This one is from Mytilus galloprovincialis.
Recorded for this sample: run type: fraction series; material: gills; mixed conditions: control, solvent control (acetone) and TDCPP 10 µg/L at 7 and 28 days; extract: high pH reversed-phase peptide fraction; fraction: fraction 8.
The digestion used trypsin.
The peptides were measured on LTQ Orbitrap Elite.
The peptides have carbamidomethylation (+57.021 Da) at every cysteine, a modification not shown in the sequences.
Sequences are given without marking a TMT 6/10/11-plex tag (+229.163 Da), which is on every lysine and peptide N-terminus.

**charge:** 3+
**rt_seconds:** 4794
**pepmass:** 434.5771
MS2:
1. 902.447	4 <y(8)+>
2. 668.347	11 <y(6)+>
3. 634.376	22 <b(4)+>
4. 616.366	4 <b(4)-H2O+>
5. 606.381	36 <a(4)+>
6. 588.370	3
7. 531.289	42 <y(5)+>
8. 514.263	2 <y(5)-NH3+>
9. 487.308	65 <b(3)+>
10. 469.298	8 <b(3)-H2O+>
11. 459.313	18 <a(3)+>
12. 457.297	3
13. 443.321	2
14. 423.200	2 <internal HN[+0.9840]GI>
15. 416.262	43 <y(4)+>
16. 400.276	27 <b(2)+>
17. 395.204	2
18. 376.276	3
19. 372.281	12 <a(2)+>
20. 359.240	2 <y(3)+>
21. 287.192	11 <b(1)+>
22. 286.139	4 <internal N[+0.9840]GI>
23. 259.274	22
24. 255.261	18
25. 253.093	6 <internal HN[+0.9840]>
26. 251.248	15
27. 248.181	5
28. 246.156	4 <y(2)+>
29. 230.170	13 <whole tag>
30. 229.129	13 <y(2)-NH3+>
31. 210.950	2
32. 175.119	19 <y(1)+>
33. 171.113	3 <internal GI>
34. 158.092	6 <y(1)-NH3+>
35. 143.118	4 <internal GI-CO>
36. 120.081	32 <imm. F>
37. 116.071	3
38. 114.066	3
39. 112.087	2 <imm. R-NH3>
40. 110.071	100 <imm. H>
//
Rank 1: GLSFHN[+0.9840]GIAR
Est. probability: 0.99
Could also be: none
Error: +0.3 ppm; Explained intensity: 87%; Backbone bonds with an ion: 9 of 9; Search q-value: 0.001; Organism: Mytilus galloprovincialis; Residues whose order the peaks leave open: none